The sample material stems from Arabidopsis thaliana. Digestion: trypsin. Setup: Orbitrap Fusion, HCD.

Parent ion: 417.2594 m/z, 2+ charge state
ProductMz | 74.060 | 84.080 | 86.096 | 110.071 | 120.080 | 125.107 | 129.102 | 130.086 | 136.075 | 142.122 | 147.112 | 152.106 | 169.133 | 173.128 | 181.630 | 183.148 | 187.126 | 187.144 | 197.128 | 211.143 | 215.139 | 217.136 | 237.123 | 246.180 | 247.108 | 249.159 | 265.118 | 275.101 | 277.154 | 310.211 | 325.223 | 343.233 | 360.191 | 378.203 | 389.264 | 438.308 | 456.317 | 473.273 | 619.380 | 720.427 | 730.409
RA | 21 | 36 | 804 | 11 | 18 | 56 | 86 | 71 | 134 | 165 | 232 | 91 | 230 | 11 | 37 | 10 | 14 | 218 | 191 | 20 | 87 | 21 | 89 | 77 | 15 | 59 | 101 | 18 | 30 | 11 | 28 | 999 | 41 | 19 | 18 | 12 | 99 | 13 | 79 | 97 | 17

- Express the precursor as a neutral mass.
  The value is 832.504 Da, the product of (m/z − 1.00728) and 2.

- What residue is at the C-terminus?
  The residue is lysine (K).

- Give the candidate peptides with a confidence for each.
  LTYIPVK (prob. 0.99)

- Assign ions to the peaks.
  74.060 -> immonium T | 84.080 -> immonium K-NH3 | 86.096 -> immonium L/I | 129.102 -> y_1-H2O | 130.086 -> y_1-NH3 | 136.075 -> immonium Y | 147.112 -> y_1 | 183.148 -> int. IP-CO | 187.144 -> a_2 | 197.128 -> b_2-H2O | 211.143 -> int. IP | 215.139 -> b_2 | 237.123 -> int. TY-CO | 246.180 -> y_2 | 247.108 -> int. TY-H2O | 249.159 -> int. YI-CO | 265.118 -> int. TY | 277.154 -> int. YI | 310.211 -> int. IPV | 325.223 -> y_3-H2O | 343.233 -> y_3 | 360.191 -> b_3-H2O | 378.203 -> b_3 | 438.308 -> y_4-H2O | 456.317 -> y_4 | 473.273 -> b_4-H2O | 619.380 -> y_5 | 720.427 -> y_6

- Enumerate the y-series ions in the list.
  y1, y2, y3, y4, y5 and y6.

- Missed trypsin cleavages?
  No site was missed.

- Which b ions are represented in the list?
  b2 and b3.